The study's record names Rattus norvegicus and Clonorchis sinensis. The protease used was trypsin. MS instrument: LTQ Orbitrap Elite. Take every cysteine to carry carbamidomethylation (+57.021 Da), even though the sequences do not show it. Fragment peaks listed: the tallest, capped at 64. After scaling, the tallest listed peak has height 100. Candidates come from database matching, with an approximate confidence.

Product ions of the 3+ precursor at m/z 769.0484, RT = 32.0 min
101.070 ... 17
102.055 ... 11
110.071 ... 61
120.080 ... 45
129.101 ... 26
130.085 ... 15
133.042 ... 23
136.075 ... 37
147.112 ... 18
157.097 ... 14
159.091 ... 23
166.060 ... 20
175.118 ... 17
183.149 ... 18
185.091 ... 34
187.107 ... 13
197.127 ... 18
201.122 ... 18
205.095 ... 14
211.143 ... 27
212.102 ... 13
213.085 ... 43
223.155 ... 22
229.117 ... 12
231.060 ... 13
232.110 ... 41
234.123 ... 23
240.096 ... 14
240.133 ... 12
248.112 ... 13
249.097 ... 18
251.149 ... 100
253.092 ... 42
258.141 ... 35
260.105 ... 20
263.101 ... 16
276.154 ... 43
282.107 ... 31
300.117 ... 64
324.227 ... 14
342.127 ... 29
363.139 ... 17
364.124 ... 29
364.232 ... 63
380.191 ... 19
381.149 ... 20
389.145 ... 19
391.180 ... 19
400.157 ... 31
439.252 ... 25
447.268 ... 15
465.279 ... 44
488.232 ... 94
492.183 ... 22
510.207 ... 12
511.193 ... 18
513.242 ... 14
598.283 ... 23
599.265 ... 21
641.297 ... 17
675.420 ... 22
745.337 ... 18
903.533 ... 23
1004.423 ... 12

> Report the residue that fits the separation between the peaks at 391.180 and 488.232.
They sit 97.052 apart, and that matches proline (P) (residue mass 97.053).

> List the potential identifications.
LHLTPLLDPSDVCVEQPDEK (99%)

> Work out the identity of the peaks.
147.11 [y1+ +K], 276.15 [y2+ +E], 391.18 [y3+ +D], 488.23 [y4+ +P], 745.34 [y6+ +EQ], 1004.42 [y8+ +CV], 251.15 [b2+ +LH], 364.23 [b3+ +L], 465.28 [b4+ +T], 675.42 [b6+ +PL], 903.53 [b8+ +LD], 129.10 [y1-H2O+], 130.09 [y1-NH3+], 258.14 [y2-H2O+], 598.28 [y5-H2O+], 599.27 [y5-NH3+], 447.27 [b4-H2O+], 223.16 [a2+], 282.11 [int DPS-H2O], 300.12 [int DPS], 324.23 [int PLL], 342.13 [int PDE], 389.15 [int CVE], 439.25 [int PLLD], 101.07 [imm(Q)], 102.06 [imm(E)], 110.07 [imm(H)], 133.04 [imm(C(cam))]

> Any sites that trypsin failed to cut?
Count: 0.

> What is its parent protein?
Spectrin beta chain (CSKR_100645, A0A419PFY3, Clonorchis sinensis), residues 244 to 263 (other genes whose proteins hold it: 1).